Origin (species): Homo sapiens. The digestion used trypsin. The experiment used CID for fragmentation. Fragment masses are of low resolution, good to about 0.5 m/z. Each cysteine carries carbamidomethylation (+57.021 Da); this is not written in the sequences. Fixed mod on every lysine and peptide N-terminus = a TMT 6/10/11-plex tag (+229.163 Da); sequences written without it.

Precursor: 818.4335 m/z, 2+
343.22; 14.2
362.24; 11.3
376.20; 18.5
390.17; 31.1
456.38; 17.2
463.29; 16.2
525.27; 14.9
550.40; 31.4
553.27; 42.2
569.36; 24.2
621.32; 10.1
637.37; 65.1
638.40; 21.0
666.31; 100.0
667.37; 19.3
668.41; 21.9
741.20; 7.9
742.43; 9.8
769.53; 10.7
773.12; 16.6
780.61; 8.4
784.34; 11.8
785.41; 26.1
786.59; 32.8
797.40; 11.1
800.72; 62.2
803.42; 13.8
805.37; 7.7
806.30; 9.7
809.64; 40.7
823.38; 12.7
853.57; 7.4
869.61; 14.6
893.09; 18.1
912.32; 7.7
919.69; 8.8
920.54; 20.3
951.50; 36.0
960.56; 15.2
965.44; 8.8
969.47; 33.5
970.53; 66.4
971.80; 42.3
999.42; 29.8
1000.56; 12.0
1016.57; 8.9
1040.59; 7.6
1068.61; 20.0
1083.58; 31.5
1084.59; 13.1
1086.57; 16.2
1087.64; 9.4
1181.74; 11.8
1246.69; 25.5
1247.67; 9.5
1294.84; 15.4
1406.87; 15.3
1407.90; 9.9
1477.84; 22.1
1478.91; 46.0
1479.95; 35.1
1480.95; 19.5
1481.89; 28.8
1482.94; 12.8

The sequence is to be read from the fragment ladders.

The precursor is at m/z 818.4335, its charge is 2+, and its neutral mass is 1634.852 Da.

y ladder as read from the C-terminus, with water plus a proton (19.018) as the base:
y1 376.20: +357.18 = K(+229.16)
y2 463.29: +87.09 = S
y3 550.40: +87.11 = S
y4 637.37: +86.97 = S
y5 823.38: +186.01 = W
y6 970.53: +147.15 = F
y7 1083.58: +113.05 = L/I
y8 1246.69: +163.11 = Y
Last y ion to whole peptide (MH+): 389.17 = C(+57.02) with the terminal +229.16

b series read N-terminus first; origin at a proton (1.007):
b1 390.17: +389.16 = C(+57.02) with the terminal +229.16
b2 553.27: +163.10 = Y
b3 666.31: +113.04 = L/I
b5 999.42: +333.11 = maybe F + W, or M(+15.99) + W; order not shown
b6 1086.57: +87.15 = S
How far from the last b ion to MH+ minus water? 531.28 = an unassigned stretch

Record: peptide CYLFWSSSK, matched; mass 1634.853 Da, calculated. The ladders do not distinguish L from I.

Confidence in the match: 0.99
Fragment assignments:
376.20	y(1) +K
463.29	y(2) +S
550.40	y(3) +S
637.37	y(4) +S
823.38	y(5) +W
970.53	y(6) +F
1083.58	y(7) +L
1246.69	y(8) +Y
390.17	b(1) +C
553.27	b(2) +Y
666.31	b(3) +L
999.42	b(5) +FW
1086.57	b(6) +S
805.37	y(5)-H2O
1068.61	b(6)-H2O
362.24	a(1)
525.27	a(2)
785.41	a(4)
809.64	p-H2O++
667.37	b(3) 13C
1000.56	b(5) 13C
1084.59	y(7) 13C
1087.64	b(6) 13C
1247.67	y(8) 13C